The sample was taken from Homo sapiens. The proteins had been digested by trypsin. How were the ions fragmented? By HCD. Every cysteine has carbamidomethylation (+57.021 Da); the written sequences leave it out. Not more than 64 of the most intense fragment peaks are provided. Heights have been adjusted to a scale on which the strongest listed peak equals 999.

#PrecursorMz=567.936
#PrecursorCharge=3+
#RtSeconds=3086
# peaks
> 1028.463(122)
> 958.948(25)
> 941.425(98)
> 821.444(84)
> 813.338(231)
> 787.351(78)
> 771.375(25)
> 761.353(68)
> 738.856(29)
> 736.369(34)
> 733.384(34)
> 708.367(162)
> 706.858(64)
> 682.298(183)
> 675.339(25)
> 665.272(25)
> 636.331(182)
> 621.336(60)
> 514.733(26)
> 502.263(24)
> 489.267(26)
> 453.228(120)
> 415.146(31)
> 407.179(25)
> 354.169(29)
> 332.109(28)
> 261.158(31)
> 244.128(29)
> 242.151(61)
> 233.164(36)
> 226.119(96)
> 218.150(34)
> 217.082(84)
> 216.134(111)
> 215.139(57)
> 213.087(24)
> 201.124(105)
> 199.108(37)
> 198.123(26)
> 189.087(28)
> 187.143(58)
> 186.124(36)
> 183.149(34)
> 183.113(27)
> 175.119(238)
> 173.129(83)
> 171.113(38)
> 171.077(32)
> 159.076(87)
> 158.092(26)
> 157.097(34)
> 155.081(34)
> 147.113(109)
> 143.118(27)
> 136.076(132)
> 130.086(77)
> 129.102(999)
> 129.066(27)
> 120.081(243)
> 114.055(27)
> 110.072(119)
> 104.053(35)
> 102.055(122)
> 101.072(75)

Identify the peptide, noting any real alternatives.
KSEDTISKMNDFMR - 0.99

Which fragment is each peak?
102.055: E immonium
104.053: M immonium
120.081: F immonium
158.092: y1-NH3+
175.119: y1+
198.123: b2-H2O+
199.108: b2-NH3+
216.134: b2+
332.109: int(SED)
453.228: y3+
514.733: y8++
665.272: y5-NH3+
682.298: y5+
787.351: y13++
813.338: y6+
941.425: y7+
1028.463: y8+

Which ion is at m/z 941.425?
m/z 941.425 is identified as y7+, representing the last 7 residues (KMNDFMR), charge 1+.

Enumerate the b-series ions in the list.
b2.

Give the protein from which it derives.
Gamma-interferon-inducible protein 16 (IFI16, Q16666), residues 444 to 457.

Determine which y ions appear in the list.
y1, y3, y5, y6, y7, y8 and y13.